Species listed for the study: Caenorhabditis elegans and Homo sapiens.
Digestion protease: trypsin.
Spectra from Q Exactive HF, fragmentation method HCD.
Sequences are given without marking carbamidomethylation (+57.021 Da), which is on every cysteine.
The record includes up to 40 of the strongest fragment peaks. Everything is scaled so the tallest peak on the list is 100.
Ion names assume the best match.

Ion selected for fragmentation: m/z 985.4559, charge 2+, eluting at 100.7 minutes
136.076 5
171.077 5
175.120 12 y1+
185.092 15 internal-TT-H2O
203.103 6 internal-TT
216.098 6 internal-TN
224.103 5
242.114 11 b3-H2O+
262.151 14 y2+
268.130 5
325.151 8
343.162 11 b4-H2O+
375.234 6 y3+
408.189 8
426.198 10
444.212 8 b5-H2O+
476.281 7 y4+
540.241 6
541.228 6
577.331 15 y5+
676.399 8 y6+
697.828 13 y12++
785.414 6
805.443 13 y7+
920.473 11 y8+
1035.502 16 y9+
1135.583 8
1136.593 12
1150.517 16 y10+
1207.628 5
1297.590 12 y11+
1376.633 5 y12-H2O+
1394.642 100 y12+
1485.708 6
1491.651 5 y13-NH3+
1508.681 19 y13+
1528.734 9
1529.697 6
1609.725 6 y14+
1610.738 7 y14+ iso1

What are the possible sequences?
ASTTTNPFDDDEVTTISR 99%

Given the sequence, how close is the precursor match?
Theory gives m/z 985.4529; the error is then +3.0 ppm.

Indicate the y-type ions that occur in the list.
y1, y2, y3, y4, y5, y6, y7, y8, y9, y10, y11, y12, y13 and y14.

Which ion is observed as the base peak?
m/z 1394.642 = y12+; the last 12 residues (PFDDDEVTTISR), charge 1+.

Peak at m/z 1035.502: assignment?
For m/z 1035.502, the assignment is y9+: the last 9 residues (DDEVTTISR), charge 1+.